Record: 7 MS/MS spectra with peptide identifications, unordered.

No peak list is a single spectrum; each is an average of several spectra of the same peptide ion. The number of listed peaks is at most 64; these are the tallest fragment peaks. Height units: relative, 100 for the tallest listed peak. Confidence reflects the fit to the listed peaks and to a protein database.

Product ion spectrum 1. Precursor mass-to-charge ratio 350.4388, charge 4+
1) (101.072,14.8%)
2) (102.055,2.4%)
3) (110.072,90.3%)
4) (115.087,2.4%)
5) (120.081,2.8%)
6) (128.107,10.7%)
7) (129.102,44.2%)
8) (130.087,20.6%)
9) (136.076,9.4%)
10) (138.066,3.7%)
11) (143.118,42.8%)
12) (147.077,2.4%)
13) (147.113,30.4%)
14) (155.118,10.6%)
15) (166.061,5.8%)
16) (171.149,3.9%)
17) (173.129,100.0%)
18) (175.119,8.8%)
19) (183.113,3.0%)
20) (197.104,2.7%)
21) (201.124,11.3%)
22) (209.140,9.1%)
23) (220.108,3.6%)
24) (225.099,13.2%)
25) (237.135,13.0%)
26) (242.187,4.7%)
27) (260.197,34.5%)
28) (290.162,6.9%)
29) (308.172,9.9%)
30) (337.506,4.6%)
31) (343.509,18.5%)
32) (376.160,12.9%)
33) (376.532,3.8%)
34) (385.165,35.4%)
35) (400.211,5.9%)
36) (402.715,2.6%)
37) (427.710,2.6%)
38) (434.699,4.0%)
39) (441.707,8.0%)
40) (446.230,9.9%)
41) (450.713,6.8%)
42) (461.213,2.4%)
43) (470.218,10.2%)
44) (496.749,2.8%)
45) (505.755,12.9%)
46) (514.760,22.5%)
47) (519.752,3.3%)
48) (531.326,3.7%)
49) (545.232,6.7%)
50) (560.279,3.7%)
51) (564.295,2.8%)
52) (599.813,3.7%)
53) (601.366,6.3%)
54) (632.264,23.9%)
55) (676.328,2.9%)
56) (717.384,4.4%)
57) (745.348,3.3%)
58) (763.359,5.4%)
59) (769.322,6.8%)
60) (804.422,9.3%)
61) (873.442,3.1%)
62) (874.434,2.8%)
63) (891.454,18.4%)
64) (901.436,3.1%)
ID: TVAVHSSADRDLK
Match confidence: near certain, 99%
Runners-up: -
Molecular formula: C58H99N19O21
Organism: Escherichia coli
Residues whose order the peaks leave open: T1-V2, A8-D9, R10-D11
Assigned peaks:
1) (101.072,14.8%) [unknown]
2) (102.055,2.4%) [unknown]
3) (110.072,90.3%) [imm(H)]
4) (115.087,2.4%) [unknown]
5) (120.081,2.8%) [unknown]
6) (128.107,10.7%) [unknown]
7) (129.102,44.2%) [y1-H2O]
8) (130.087,20.6%) [y1-NH3]
9) (136.076,9.4%) [unknown]
10) (138.066,3.7%) [unknown]
11) (143.118,42.8%) [unknown]
12) (147.077,2.4%) [unknown]
13) (147.113,30.4%) [y1]
14) (155.118,10.6%) [unknown]
15) (166.061,5.8%) [unknown]
16) (171.149,3.9%) [unknown]
17) (173.129,100.0%) [a2]
18) (175.119,8.8%) [unknown]
19) (183.113,3.0%) [b2-H2O]
20) (197.104,2.7%) [internal HS-CO]
21) (201.124,11.3%) [b2]
22) (209.140,9.1%) [internal VH-CO]
23) (220.108,3.6%) [unknown]
24) (225.099,13.2%) [internal HS]
25) (237.135,13.0%) [internal VH]
26) (242.187,4.7%) [y2-H2O]
27) (260.197,34.5%) [y2]
28) (290.162,6.9%) [unknown]
29) (308.172,9.9%) [internal AVH]
30) (337.506,4.6%) [unknown]
31) (343.509,18.5%) [y9 3+]
32) (376.160,12.9%) [unknown]
33) (376.532,3.8%) [y10 3+]
34) (385.165,35.4%) [unknown]
35) (400.211,5.9%) [y11 3+]
36) (402.715,2.6%) [y7 2+]
37) (427.710,2.6%) [unknown]
38) (434.699,4.0%) [unknown]
39) (441.707,8.0%) [unknown]
40) (446.230,9.9%) [y8 2+]
41) (450.713,6.8%) [unknown]
42) (461.213,2.4%) [unknown]
43) (470.218,10.2%) [unknown]
44) (496.749,2.8%) [unknown]
45) (505.755,12.9%) [y9-H2O 2+]
46) (514.760,22.5%) [y9 2+]
47) (519.752,3.3%) [unknown]
48) (531.326,3.7%) [y4]
49) (545.232,6.7%) [unknown]
50) (560.279,3.7%) [unknown]
51) (564.295,2.8%) [y10 2+]
52) (599.813,3.7%) [y11 2+]
53) (601.366,6.3%) [unknown]
54) (632.264,23.9%) [unknown]
55) (676.328,2.9%) [unknown]
56) (717.384,4.4%) [y6]
57) (745.348,3.3%) [unknown]
58) (763.359,5.4%) [unknown]
59) (769.322,6.8%) [unknown]
60) (804.422,9.3%) [y7]
61) (873.442,3.1%) [y8-H2O]
62) (874.434,2.8%) [y8-NH3]
63) (891.454,18.4%) [y8]
64) (901.436,3.1%) [unknown]

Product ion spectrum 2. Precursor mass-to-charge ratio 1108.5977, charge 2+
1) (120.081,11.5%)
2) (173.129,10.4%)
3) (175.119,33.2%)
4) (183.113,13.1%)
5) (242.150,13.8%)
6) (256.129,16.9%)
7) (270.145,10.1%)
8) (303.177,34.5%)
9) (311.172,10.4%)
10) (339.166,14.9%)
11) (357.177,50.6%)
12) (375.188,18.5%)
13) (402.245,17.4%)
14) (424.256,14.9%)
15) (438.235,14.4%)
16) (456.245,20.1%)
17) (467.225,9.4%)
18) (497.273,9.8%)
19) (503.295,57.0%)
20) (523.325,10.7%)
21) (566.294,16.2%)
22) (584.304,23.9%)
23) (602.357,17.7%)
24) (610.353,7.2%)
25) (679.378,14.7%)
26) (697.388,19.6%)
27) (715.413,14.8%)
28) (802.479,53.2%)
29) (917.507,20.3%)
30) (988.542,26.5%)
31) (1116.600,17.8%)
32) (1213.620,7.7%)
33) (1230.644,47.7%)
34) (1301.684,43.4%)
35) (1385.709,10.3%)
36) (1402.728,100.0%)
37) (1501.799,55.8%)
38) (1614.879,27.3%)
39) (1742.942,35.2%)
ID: SSVTVGALVTANQADSLVTVQR
Match confidence: near certain, 99%
Runners-up: -
Molecular formula: C93H162N28O34
Organism: Escherichia coli
Residues whose order the peaks leave open: S1-T4, G6-V9, S16-L17
Assigned peaks:
1) (120.081,11.5%) [unknown]
2) (173.129,10.4%) [unknown]
3) (175.119,33.2%) [y1]
4) (183.113,13.1%) [unknown]
5) (242.150,13.8%) [internal GAL]
6) (256.129,16.9%) [b3-H2O]
7) (270.145,10.1%) [unknown]
8) (303.177,34.5%) [y2]
9) (311.172,10.4%) [unknown]
10) (339.166,14.9%) [unknown]
11) (357.177,50.6%) [b4-H2O]
12) (375.188,18.5%) [b4]
13) (402.245,17.4%) [y3]
14) (424.256,14.9%) [unknown]
15) (438.235,14.4%) [unknown]
16) (456.245,20.1%) [b5-H2O]
17) (467.225,9.4%) [unknown]
18) (497.273,9.8%) [unknown]
19) (503.295,57.0%) [y4]
20) (523.325,10.7%) [unknown]
21) (566.294,16.2%) [unknown]
22) (584.304,23.9%) [b7-H2O]
23) (602.357,17.7%) [y5]
24) (610.353,7.2%) [unknown]
25) (679.378,14.7%) [unknown]
26) (697.388,19.6%) [b8-H2O]
27) (715.413,14.8%) [unknown]
28) (802.479,53.2%) [y7]
29) (917.507,20.3%) [y8]
30) (988.542,26.5%) [y9]
31) (1116.600,17.8%) [y10]
32) (1213.620,7.7%) [y11-NH3]
33) (1230.644,47.7%) [y11]
34) (1301.684,43.4%) [y12]
35) (1385.709,10.3%) [y13-NH3]
36) (1402.728,100.0%) [y13]
37) (1501.799,55.8%) [unknown]
38) (1614.879,27.3%) [unknown]
39) (1742.942,35.2%) [y17]

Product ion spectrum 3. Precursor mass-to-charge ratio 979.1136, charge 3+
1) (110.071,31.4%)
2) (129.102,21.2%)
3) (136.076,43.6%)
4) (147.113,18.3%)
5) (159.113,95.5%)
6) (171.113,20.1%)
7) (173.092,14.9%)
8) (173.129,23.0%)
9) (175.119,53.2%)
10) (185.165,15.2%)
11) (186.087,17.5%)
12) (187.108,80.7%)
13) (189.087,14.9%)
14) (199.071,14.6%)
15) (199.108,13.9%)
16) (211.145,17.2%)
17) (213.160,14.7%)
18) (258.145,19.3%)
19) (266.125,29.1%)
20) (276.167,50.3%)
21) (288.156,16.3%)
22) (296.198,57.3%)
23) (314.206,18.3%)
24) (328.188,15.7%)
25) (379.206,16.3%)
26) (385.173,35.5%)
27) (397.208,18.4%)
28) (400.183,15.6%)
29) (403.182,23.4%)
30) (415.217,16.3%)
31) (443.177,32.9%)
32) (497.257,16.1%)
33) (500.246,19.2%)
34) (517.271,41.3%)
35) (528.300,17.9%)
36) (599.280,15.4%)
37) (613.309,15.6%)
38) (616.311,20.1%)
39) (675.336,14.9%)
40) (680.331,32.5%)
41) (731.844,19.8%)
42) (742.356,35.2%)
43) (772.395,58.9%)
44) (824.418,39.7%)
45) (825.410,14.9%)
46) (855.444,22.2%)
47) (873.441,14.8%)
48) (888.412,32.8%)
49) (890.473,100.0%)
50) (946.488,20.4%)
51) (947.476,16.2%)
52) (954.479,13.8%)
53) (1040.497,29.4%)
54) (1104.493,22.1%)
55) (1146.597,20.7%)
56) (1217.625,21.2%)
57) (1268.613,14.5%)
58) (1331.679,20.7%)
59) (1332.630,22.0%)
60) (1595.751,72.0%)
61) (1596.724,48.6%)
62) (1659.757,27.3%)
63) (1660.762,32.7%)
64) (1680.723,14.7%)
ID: SVTDVDSGESVSIPTEDISEPM[Oxidation]FHQGR
Match confidence: very likely, 90%
Runners-up: -
Molecular formula: C122H191N33O49S
Organism: Escherichia coli
Residues whose order the peaks leave open: S1-V2, V5-I13, P14-E16, D17-I18, S19-E20, P21-F23, H24-G26
Assigned peaks:
1) (110.071,31.4%) [imm(H)]
2) (129.102,21.2%) [unknown]
3) (136.076,43.6%) [unknown]
4) (147.113,18.3%) [unknown]
5) (159.113,95.5%) [a2]
6) (171.113,20.1%) [unknown]
7) (173.092,14.9%) [unknown]
8) (173.129,23.0%) [unknown]
9) (175.119,53.2%) [y1]
10) (185.165,15.2%) [unknown]
11) (186.087,17.5%) [unknown]
12) (187.108,80.7%) [b2]
13) (189.087,14.9%) [unknown]
14) (199.071,14.6%) [unknown]
15) (199.108,13.9%) [unknown]
16) (211.145,17.2%) [unknown]
17) (213.160,14.7%) [unknown]
18) (258.145,19.3%) [unknown]
19) (266.125,29.1%) [unknown]
20) (276.167,50.3%) [unknown]
21) (288.156,16.3%) [b3]
22) (296.198,57.3%) [unknown]
23) (314.206,18.3%) [unknown]
24) (328.188,15.7%) [unknown]
25) (379.206,16.3%) [unknown]
26) (385.173,35.5%) [b4-H2O]
27) (397.208,18.4%) [unknown]
28) (400.183,15.6%) [unknown]
29) (403.182,23.4%) [b4]
30) (415.217,16.3%) [internal VTDV]
31) (443.177,32.9%) [internal PTED]
32) (497.257,16.1%) [y4]
33) (500.246,19.2%) [unknown]
34) (517.271,41.3%) [unknown]
35) (528.300,17.9%) [unknown]
36) (599.280,15.4%) [b6-H2O]
37) (613.309,15.6%) [unknown]
38) (616.311,20.1%) [unknown]
39) (675.336,14.9%) [unknown]
40) (680.331,32.5%) [unknown]
41) (731.844,19.8%) [unknown]
42) (742.356,35.2%) [unknown]
43) (772.395,58.9%) [unknown]
44) (824.418,39.7%) [y7-CH4SO]
45) (825.410,14.9%) [y7-CH4SO isotope]
46) (855.444,22.2%) [unknown]
47) (873.441,14.8%) [unknown]
48) (888.412,32.8%) [y7]
49) (890.473,100.0%) [unknown]
50) (946.488,20.4%) [unknown]
51) (947.476,16.2%) [unknown]
52) (954.479,13.8%) [unknown]
53) (1040.497,29.4%) [y9-CH4SO]
54) (1104.493,22.1%) [y9]
55) (1146.597,20.7%) [unknown]
56) (1217.625,21.2%) [unknown]
57) (1268.613,14.5%) [y11-CH4SO]
58) (1331.679,20.7%) [unknown]
59) (1332.630,22.0%) [y11]
60) (1595.751,72.0%) [y14-CH4SO]
61) (1596.724,48.6%) [unknown]
62) (1659.757,27.3%) [y14]
63) (1660.762,32.7%) [y14 isotope]
64) (1680.723,14.7%) [unknown]

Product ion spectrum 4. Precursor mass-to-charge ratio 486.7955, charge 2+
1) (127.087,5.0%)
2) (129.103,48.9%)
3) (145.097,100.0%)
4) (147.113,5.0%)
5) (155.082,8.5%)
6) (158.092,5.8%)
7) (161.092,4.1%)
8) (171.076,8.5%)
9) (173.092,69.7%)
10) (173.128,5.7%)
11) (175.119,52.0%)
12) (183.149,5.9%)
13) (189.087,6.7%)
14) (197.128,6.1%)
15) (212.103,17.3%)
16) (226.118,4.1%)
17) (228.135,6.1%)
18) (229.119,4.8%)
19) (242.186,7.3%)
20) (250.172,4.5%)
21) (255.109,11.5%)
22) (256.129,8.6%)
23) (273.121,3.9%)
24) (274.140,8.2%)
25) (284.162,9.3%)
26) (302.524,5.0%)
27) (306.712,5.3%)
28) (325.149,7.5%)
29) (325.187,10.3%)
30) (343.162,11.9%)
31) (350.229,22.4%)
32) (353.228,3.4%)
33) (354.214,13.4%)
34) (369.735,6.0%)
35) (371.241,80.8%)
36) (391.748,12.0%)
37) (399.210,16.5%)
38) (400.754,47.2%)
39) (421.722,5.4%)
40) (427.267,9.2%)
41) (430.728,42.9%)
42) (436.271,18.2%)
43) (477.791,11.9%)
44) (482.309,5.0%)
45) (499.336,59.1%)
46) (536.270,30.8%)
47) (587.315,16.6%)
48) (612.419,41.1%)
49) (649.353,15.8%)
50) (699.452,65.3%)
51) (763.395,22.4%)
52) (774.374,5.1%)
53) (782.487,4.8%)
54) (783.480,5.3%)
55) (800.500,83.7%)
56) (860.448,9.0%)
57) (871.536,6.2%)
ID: TATSLKPVR
Match confidence: near certain, 99%
Runners-up: -
Molecular formula: C42H77N13O13
Organism: Escherichia coli
Residues whose order the peaks leave open: P7-V8
Assigned peaks:
1) (127.087,5.0%) [unknown]
2) (129.103,48.9%) [unknown]
3) (145.097,100.0%) [a2]
4) (147.113,5.0%) [unknown]
5) (155.082,8.5%) [b2-H2O]
6) (158.092,5.8%) [y1-NH3]
7) (161.092,4.1%) [internal TS-CO]
8) (171.076,8.5%) [internal TS-H2O]
9) (173.092,69.7%) [b2]
10) (173.128,5.7%) [unknown]
11) (175.119,52.0%) [y1]
12) (183.149,5.9%) [unknown]
13) (189.087,6.7%) [internal TS]
14) (197.128,6.1%) [internal PV]
15) (212.103,17.3%) [unknown]
16) (226.118,4.1%) [unknown]
17) (228.135,6.1%) [unknown]
18) (229.119,4.8%) [unknown]
19) (242.186,7.3%) [internal LK]
20) (250.172,4.5%) [y4 2+]
21) (255.109,11.5%) [unknown]
22) (256.129,8.6%) [b3-H2O]
23) (273.121,3.9%) [unknown]
24) (274.140,8.2%) [b3]
25) (284.162,9.3%) [unknown]
26) (302.524,5.0%) [unknown]
27) (306.712,5.3%) [y5 2+]
28) (325.149,7.5%) [unknown]
29) (325.187,10.3%) [unknown]
30) (343.162,11.9%) [b4-H2O]
31) (350.229,22.4%) [y6 2+]
32) (353.228,3.4%) [y3-H2O]
33) (354.214,13.4%) [y3-NH3]
34) (369.735,6.0%) [unknown]
35) (371.241,80.8%) [y3]
36) (391.748,12.0%) [y7-H2O 2+]
37) (399.210,16.5%) [unknown]
38) (400.754,47.2%) [y7 2+]
39) (421.722,5.4%) [unknown]
40) (427.267,9.2%) [y8-H2O 2+]
41) (430.728,42.9%) [unknown]
42) (436.271,18.2%) [y8 2+]
43) (477.791,11.9%) [parent-H2O 2+]
44) (482.309,5.0%) [y4-NH3]
45) (499.336,59.1%) [y4]
46) (536.270,30.8%) [unknown]
47) (587.315,16.6%) [unknown]
48) (612.419,41.1%) [y5]
49) (649.353,15.8%) [unknown]
50) (699.452,65.3%) [y6]
51) (763.395,22.4%) [unknown]
52) (774.374,5.1%) [unknown]
53) (782.487,4.8%) [y7-H2O]
54) (783.480,5.3%) [y7-NH3]
55) (800.500,83.7%) [y7]
56) (860.448,9.0%) [unknown]
57) (871.536,6.2%) [y8]

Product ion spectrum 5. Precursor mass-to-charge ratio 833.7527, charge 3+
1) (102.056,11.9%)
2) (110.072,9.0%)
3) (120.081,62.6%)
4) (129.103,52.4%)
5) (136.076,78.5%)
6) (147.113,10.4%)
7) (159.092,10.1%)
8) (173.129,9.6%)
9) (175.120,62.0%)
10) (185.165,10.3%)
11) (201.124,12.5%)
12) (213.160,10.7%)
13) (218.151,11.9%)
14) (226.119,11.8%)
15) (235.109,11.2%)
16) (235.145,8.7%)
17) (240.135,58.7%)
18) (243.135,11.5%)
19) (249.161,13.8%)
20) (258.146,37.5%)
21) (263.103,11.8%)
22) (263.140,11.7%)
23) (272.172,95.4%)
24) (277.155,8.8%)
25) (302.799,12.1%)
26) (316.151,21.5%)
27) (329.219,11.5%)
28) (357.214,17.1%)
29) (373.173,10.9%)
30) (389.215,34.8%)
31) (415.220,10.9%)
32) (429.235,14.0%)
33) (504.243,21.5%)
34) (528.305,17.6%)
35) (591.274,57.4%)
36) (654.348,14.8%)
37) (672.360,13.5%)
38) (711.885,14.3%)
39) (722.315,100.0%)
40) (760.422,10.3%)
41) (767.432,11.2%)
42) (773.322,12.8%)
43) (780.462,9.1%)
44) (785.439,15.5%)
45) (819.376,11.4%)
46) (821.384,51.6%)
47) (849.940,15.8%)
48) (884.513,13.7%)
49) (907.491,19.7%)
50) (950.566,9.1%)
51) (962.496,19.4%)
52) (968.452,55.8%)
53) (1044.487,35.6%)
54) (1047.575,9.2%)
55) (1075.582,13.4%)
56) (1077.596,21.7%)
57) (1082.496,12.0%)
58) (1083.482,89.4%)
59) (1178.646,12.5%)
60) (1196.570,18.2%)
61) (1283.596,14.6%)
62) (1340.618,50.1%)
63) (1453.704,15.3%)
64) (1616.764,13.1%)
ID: TKIDGNYGIILEVN[Deamidated]C[Carbamidomethyl]QTDFVAK
Match confidence: very likely, 90%
Runners-up: -
Molecular formula: C110H175N27O37S
Organism: Escherichia coli
Residues whose order the peaks leave open: T1-G5, N6-I9, L11-V13, C15-V20
Assigned peaks:
1) (102.056,11.9%) [imm(E)]
2) (110.072,9.0%) [unknown]
3) (120.081,62.6%) [imm(F)]
4) (129.103,52.4%) [y1-H2O]
5) (136.076,78.5%) [imm(Y)]
6) (147.113,10.4%) [y1]
7) (159.092,10.1%) [unknown]
8) (173.129,9.6%) [unknown]
9) (175.120,62.0%) [unknown]
10) (185.165,10.3%) [unknown]
11) (201.124,12.5%) [y2-NH3]
12) (213.160,10.7%) [unknown]
13) (218.151,11.9%) [y2]
14) (226.119,11.8%) [unknown]
15) (235.109,11.2%) [unknown]
16) (235.145,8.7%) [unknown]
17) (240.135,58.7%) [unknown]
18) (243.135,11.5%) [unknown]
19) (249.161,13.8%) [unknown]
20) (258.146,37.5%) [b5 2+]
21) (263.103,11.8%) [unknown]
22) (263.140,11.7%) [unknown]
23) (272.172,95.4%) [unknown]
24) (277.155,8.8%) [unknown]
25) (302.799,12.1%) [unknown]
26) (316.151,21.5%) [unknown]
27) (329.219,11.5%) [unknown]
28) (357.214,17.1%) [internal KID]
29) (373.173,10.9%) [unknown]
30) (389.215,34.8%) [unknown]
31) (415.220,10.9%) [unknown]
32) (429.235,14.0%) [unknown]
33) (504.243,21.5%) [unknown]
34) (528.305,17.6%) [unknown]
35) (591.274,57.4%) [unknown]
36) (654.348,14.8%) [unknown]
37) (672.360,13.5%) [unknown]
38) (711.885,14.3%) [unknown]
39) (722.315,100.0%) [unknown]
40) (760.422,10.3%) [unknown]
41) (767.432,11.2%) [unknown]
42) (773.322,12.8%) [unknown]
43) (780.462,9.1%) [unknown]
44) (785.439,15.5%) [unknown]
45) (819.376,11.4%) [unknown]
46) (821.384,51.6%) [unknown]
47) (849.940,15.8%) [unknown]
48) (884.513,13.7%) [unknown]
49) (907.491,19.7%) [unknown]
50) (950.566,9.1%) [unknown]
51) (962.496,19.4%) [b9]
52) (968.452,55.8%) [y8]
53) (1044.487,35.6%) [unknown]
54) (1047.575,9.2%) [a10]
55) (1075.582,13.4%) [b10]
56) (1077.596,21.7%) [unknown]
57) (1082.496,12.0%) [unknown]
58) (1083.482,89.4%) [y9]
59) (1178.646,12.5%) [unknown]
60) (1196.570,18.2%) [unknown]
61) (1283.596,14.6%) [unknown]
62) (1340.618,50.1%) [unknown]
63) (1453.704,15.3%) [unknown]
64) (1616.764,13.1%) [unknown]

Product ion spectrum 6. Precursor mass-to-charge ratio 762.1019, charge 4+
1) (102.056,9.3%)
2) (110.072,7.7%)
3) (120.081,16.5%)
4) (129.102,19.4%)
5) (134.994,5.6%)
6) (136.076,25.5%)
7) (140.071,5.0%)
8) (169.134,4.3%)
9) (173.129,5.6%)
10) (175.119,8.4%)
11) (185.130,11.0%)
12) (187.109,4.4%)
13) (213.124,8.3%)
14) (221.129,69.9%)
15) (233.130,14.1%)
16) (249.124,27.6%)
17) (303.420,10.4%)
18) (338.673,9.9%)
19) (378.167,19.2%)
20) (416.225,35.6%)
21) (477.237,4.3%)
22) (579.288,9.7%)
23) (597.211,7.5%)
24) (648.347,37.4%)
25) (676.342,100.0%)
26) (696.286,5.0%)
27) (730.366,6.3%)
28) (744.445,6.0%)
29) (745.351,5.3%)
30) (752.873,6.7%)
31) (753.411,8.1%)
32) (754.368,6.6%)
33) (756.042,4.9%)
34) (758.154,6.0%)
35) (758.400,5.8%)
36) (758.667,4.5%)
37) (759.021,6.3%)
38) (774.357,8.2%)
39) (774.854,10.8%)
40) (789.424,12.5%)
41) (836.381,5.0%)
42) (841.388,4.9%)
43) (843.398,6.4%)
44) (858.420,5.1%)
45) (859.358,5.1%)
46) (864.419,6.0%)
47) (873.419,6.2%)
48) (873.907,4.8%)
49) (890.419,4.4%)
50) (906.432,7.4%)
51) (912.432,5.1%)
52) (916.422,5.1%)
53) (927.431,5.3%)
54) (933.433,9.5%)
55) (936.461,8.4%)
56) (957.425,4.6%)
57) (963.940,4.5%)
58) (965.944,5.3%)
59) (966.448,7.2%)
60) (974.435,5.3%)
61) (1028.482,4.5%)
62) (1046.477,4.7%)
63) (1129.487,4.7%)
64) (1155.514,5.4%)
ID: TFEVTEDESKEKYYC[Carbamidomethyl]LSM[Oxidation]LPYPSGR
Match confidence: very likely, 90%
Runners-up: -
Molecular formula: C134H201N31O46S2
Organism: Escherichia coli
Residues whose order the peaks leave open: T1-F2, T5-S17, P22-G24
Assigned peaks:
1) (102.056,9.3%) [imm(E)]
2) (110.072,7.7%) [unknown]
3) (120.081,16.5%) [imm(F)]
4) (129.102,19.4%) [unknown]
5) (134.994,5.6%) [unknown]
6) (136.076,25.5%) [imm(Y)]
7) (140.071,5.0%) [unknown]
8) (169.134,4.3%) [unknown]
9) (173.129,5.6%) [unknown]
10) (175.119,8.4%) [y1]
11) (185.130,11.0%) [unknown]
12) (187.109,4.4%) [unknown]
13) (213.124,8.3%) [unknown]
14) (221.129,69.9%) [a2]
15) (233.130,14.1%) [unknown]
16) (249.124,27.6%) [b2]
17) (303.420,10.4%) [unknown]
18) (338.673,9.9%) [y6 2+]
19) (378.167,19.2%) [b3]
20) (416.225,35.6%) [y4]
21) (477.237,4.3%) [b4]
22) (579.288,9.7%) [y5]
23) (597.211,7.5%) [unknown]
24) (648.347,37.4%) [unknown]
25) (676.342,100.0%) [y6]
26) (696.286,5.0%) [unknown]
27) (730.366,6.3%) [unknown]
28) (744.445,6.0%) [unknown]
29) (745.351,5.3%) [unknown]
30) (752.873,6.7%) [unknown]
31) (753.411,8.1%) [unknown]
32) (754.368,6.6%) [unknown]
33) (756.042,4.9%) [unknown]
34) (758.154,6.0%) [unknown]
35) (758.400,5.8%) [unknown]
36) (758.667,4.5%) [unknown]
37) (759.021,6.3%) [unknown]
38) (774.357,8.2%) [unknown]
39) (774.854,10.8%) [unknown]
40) (789.424,12.5%) [y7]
41) (836.381,5.0%) [unknown]
42) (841.388,4.9%) [unknown]
43) (843.398,6.4%) [unknown]
44) (858.420,5.1%) [unknown]
45) (859.358,5.1%) [unknown]
46) (864.419,6.0%) [unknown]
47) (873.419,6.2%) [unknown]
48) (873.907,4.8%) [unknown]
49) (890.419,4.4%) [unknown]
50) (906.432,7.4%) [unknown]
51) (912.432,5.1%) [unknown]
52) (916.422,5.1%) [unknown]
53) (927.431,5.3%) [unknown]
54) (933.433,9.5%) [unknown]
55) (936.461,8.4%) [y8]
56) (957.425,4.6%) [unknown]
57) (963.940,4.5%) [unknown]
58) (965.944,5.3%) [unknown]
59) (966.448,7.2%) [unknown]
60) (974.435,5.3%) [unknown]
61) (1028.482,4.5%) [unknown]
62) (1046.477,4.7%) [unknown]
63) (1129.487,4.7%) [unknown]
64) (1155.514,5.4%) [unknown]

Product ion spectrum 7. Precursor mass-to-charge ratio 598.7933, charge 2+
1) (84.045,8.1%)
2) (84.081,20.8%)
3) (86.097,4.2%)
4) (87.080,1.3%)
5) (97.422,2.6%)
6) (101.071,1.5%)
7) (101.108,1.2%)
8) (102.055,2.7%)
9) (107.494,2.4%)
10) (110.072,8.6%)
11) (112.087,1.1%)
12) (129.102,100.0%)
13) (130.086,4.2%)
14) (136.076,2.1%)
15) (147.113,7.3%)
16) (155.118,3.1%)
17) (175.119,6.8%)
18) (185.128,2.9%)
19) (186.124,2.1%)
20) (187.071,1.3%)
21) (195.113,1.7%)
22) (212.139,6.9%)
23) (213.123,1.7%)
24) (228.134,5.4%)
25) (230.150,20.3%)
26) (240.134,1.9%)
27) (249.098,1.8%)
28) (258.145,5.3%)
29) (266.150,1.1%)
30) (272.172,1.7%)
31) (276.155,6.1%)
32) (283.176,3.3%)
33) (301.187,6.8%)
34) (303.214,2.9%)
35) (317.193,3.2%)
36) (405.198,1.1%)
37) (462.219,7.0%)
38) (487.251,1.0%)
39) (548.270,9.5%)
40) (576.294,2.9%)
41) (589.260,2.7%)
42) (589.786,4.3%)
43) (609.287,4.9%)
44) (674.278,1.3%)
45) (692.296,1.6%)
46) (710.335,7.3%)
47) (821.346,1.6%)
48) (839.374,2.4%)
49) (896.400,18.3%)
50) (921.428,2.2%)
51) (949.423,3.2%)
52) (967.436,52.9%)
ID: TKAGETFGEEK
Match confidence: near certain, 99%
Runners-up: -
Molecular formula: C51H81N13O20
Organism: Escherichia coli
Residues whose order the peaks leave open: none
Assigned peaks:
1) (84.045,8.1%) [imm(E-H2O)]
2) (84.081,20.8%) [imm(K-NH3)]
3) (86.097,4.2%) [unknown]
4) (87.080,1.3%) [unknown]
5) (97.422,2.6%) [unknown]
6) (101.071,1.5%) [unknown]
7) (101.108,1.2%) [imm(K)]
8) (102.055,2.7%) [imm(E)]
9) (107.494,2.4%) [unknown]
10) (110.072,8.6%) [unknown]
11) (112.087,1.1%) [unknown]
12) (129.102,100.0%) [y1-H2O]
13) (130.086,4.2%) [y1-NH3]
14) (136.076,2.1%) [unknown]
15) (147.113,7.3%) [y1]
16) (155.118,3.1%) [unknown]
17) (175.119,6.8%) [unknown]
18) (185.128,2.9%) [unknown]
19) (186.124,2.1%) [unknown]
20) (187.071,1.3%) [internal GE]
21) (195.113,1.7%) [unknown]
22) (212.139,6.9%) [b2-H2O]
23) (213.123,1.7%) [b2-NH3]
24) (228.134,5.4%) [unknown]
25) (230.150,20.3%) [b2]
26) (240.134,1.9%) [unknown]
27) (249.098,1.8%) [unknown]
28) (258.145,5.3%) [y2-H2O]
29) (266.150,1.1%) [unknown]
30) (272.172,1.7%) [unknown]
31) (276.155,6.1%) [y2]
32) (283.176,3.3%) [b3-H2O]
33) (301.187,6.8%) [b3]
34) (303.214,2.9%) [unknown]
35) (317.193,3.2%) [unknown]
36) (405.198,1.1%) [y3]
37) (462.219,7.0%) [y4]
38) (487.251,1.0%) [b5]
39) (548.270,9.5%) [y10 2+]
40) (576.294,2.9%) [unknown]
41) (589.260,2.7%) [unknown]
42) (589.786,4.3%) [parent-H2O 2+]
43) (609.287,4.9%) [y5]
44) (674.278,1.3%) [unknown]
45) (692.296,1.6%) [unknown]
46) (710.335,7.3%) [y6]
47) (821.346,1.6%) [unknown]
48) (839.374,2.4%) [y7]
49) (896.400,18.3%) [y8]
50) (921.428,2.2%) [b9]
51) (949.423,3.2%) [y9-H2O]
52) (967.436,52.9%) [y9]

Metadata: Material from Escherichia coli was analysed. Fragmentation was done with HCD.